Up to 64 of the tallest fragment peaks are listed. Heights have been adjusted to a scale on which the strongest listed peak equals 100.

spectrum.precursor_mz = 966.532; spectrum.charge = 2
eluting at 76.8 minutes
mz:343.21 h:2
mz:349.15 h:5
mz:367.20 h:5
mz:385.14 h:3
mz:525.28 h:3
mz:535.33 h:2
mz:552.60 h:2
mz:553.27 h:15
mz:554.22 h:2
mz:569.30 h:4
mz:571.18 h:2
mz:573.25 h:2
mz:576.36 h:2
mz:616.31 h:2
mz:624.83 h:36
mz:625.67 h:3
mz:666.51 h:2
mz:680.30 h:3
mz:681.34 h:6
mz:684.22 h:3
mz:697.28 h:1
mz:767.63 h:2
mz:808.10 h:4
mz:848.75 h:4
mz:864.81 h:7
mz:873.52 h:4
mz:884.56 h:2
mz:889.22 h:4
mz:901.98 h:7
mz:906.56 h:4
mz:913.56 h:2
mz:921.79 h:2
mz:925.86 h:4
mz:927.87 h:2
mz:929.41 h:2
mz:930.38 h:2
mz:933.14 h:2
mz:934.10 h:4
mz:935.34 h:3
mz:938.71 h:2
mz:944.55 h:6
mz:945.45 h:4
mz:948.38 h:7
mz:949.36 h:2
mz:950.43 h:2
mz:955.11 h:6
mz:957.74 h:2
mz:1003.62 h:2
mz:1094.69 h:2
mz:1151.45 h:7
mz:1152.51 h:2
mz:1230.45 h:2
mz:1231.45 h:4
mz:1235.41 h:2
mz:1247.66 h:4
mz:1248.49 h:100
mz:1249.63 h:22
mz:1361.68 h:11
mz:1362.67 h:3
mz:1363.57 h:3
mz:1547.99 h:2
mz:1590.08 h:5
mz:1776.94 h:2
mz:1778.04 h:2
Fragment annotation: 343.21 [y3], 367.20 [b4-H2O], 385.14 [b4], 553.27 [b5-H2O], 554.22 [b5-H2O iso1], 569.30 [y5], 571.18 [b5], 624.83 [y9^2], 680.30 [y6-NH3], 681.34 [y10^2], 684.22 [b6], 697.28 [y6], 873.52 [y13^2], 901.98 [y14^2], 1151.45 [y8], 1152.51 [y8 iso1], 1231.45 [y9-NH3], 1248.49 [y9], 1249.63 [y9 iso1], 1361.68 [y10], 1362.67 [y10 iso1], 1363.57 [b10]
Top hit: [Acetyl]-SGPTWLPPK[TMT6plex]QPEPAR
Match confidence: 99%
Calculated mass: 1931.0468 Da | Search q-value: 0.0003 | Source protein: Thyroid receptor-interacting protein 6 (TRIP6, Q15654) | Taxon: Homo sapiens | Residues whose order the peaks leave open: P3-T4, P8-K9, P11-E12, P13-R15

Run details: Sample: Homo sapiens. Experimental condition: run type: fraction series; material: hiPSC-derived pancreatic endocrine cells and adult pancreatic islets (mixed in TMT pool); extract: basic pH reversed-phase peptide fraction. Protease used: trypsin. How were the spectra acquired? On Orbitrap Fusion, using CID. Fragment masses are of low resolution, good to about 0.5 m/z.